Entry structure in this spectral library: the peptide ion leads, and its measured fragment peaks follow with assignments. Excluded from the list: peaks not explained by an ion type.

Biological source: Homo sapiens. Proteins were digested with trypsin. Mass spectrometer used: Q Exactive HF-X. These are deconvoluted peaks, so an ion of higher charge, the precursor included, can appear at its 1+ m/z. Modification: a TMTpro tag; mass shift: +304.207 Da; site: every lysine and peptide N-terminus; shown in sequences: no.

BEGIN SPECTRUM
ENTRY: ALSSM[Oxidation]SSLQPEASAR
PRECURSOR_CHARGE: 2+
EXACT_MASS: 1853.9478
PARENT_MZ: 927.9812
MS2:
• 158.093 = 11 y1-NH3
• 175.119 = 55 y1
• 229.130 = 9 y2-NH3
• 246.156 = 9 y2
• 298.140 = 14 internal-PEA
• 305.214 = 28 intact tag
• 316.162 = 9 y3-NH3
• 333.188 = 9 y3
• 348.256 = 33 a1
• 376.251 = 100 b1
• 404.225 = 56 y4
• 461.340 = 15 a2
• 489.336 = 52 b2
• 576.367 = 21 b3
• 613.295 = 25 y6-NH3
• 630.321 = 59 y6
• 635.405 = 20 a4
• 645.389 = 8 b4-H2O
• 663.400 = 14 b4
• 741.355 = 8 y7-NH3
• 746.437 = 10 b5-CH4SO
• 758.380 = 14 y7
• 871.465 = 13 y8
• 920.498 = 9 b7-CH4SO
• 958.496 = 37 y9
• 1033.585 = 12 b8-CH4SO
• 1045.526 = 42 y10
• 1128.564 = 17 y11-CH4SO
• 1161.643 = 35 b9-CH4SO
• 1215.596 = 32 y12-CH4SO
• 1225.639 = 9 b9
• 1302.630 = 70 y13-CH4SO
• 1415.712 = 54 y14-CH4SO
END SPECTRUM
Probability: 99%

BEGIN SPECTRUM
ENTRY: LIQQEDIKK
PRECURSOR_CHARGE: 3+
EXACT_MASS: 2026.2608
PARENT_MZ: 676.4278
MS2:
• 305.214 = 90 intact tag
• 390.304 = 40 a1
• 418.299 = 100 b1
• 451.320 = 73 y1
• 531.383 = 40 b2
• 659.441 = 20 b3
• 787.500 = 21 b4
• 883.622 = 14 y2
• 916.543 = 14 b5
• 996.707 = 39 y3
• 1031.571 = 54 b6
• 1111.737 = 13 y4
• 1144.657 = 17 b7
• 1609.979 = 30 y8
• 2027.258 = 65 p
END SPECTRUM
Probability: 99%

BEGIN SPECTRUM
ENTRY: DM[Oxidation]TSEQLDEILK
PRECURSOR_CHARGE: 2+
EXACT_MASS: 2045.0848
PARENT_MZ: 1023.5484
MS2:
• 305.214 = 54 intact tag
• 392.246 = 30 a1
• 420.242 = 54 b1
• 451.320 = 100 y1
• 503.279 = 11 b2-CH4SO
• 564.405 = 47 y2
• 604.328 = 11 b3-CH4SO
• 677.490 = 14 y3
• 691.357 = 10 b4-CH4SO
• 806.529 = 28 y4
• 820.401 = 10 b5-CH4SO
• 921.561 = 23 y5
• 948.457 = 22 b6-CH4SO
• 1012.456 = 9 b6
• 1034.646 = 10 y6
• 1061.544 = 15 b7-CH4SO
• 1176.571 = 48 b8-CH4SO
• 1240.568 = 12 b8
• 1305.612 = 26 b9-CH4SO
• 1369.613 = 18 b9
• 1378.775 = 16 y9
• 1418.698 = 30 b10-CH4SO
• 1531.781 = 13 b11-CH4SO
END SPECTRUM
Probability: 99%

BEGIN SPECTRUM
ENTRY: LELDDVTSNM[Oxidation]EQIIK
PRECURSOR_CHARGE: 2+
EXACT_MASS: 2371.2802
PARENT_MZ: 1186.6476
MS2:
• 305.214 = 27 intact tag
• 390.304 = 14 a1
• 418.299 = 36 b1
• 451.320 = 100 y1
• 519.347 = 5 a2
• 547.341 = 35 b2
• 564.404 = 53 y2
• 632.433 = 5 a3
• 660.426 = 9 b3
• 677.490 = 13 y3
• 775.453 = 35 b4
• 805.547 = 14 y4
• 890.479 = 66 b5
• 934.588 = 11 y5
• 961.554 = 11 a6
• 989.546 = 41 b6
• 1017.627 = 9 y6-CH4SO
• 1072.587 = 6 b7-H2O
• 1090.595 = 21 b7
• 1177.633 = 12 b8
• 1218.702 = 17 y8-CH4SO
• 1273.660 = 5 b9-H2O
• 1291.670 = 11 b9
• 1319.748 = 10 y9-CH4SO
• 1374.711 = 4 b10-CH4SO
• 1418.821 = 6 y10-CH4SO
• 1503.746 = 9 b11-CH4SO
• 1631.809 = 13 b12-CH4SO
• 1744.896 = 6 b13-CH4SO
END SPECTRUM
Probability: 99%

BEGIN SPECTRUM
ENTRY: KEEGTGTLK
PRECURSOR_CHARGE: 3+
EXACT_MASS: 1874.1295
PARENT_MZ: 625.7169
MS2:
• 305.214 = 29 intact tag
• 451.320 = 47 y1
• 526.815 = 5 b4^2+
• 564.404 = 18 y2
• 577.339 = 6 b5^2+
• 647.368 = 7 b7-H2O^2+
• 665.452 = 5 y3
• 722.473 = 19 y4
• 737.517 = 12 b1
• 866.560 = 13 b2
• 880.542 = 18 y6
• 995.602 = 15 b3
• 1009.586 = 9 y7
• 1138.625 = 16 y8
• 1210.693 = 15 b6
• 1283.746 = 7 a7
• 1311.741 = 18 b7
• 1424.825 = 15 b8
• 1875.137 = 100 p
END SPECTRUM
Probability: 99%